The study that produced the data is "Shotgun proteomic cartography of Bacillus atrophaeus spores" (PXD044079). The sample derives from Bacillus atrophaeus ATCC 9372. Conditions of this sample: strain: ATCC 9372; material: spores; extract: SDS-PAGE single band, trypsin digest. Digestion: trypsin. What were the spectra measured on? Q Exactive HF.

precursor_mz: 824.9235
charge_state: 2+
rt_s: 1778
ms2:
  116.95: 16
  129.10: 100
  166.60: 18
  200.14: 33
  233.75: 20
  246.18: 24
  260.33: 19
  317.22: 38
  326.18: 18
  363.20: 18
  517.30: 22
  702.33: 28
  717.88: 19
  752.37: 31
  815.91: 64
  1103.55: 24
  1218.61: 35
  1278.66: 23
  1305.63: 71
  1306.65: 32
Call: GSAKSDETEKVAEAVK, probability 0.90
Modifications: none | Molecular formula: C68H117N19O28 | Precursor error: +0.5 ppm | Share of listed intensity explained: 61% | Species: Bacillus atrophaeus | Order taken from the database: G1-K4, D6-V11, A12-E13, V15-K16
Marked peaks: 129.10 (y1-H2O); 246.18 (y2); 317.22 (y3); 326.18 (b4-H2O); 517.30 (y5); 702.33 (b14++); 815.91 (precursor-H2O++); 1218.61 (y11); 1305.63 (y12)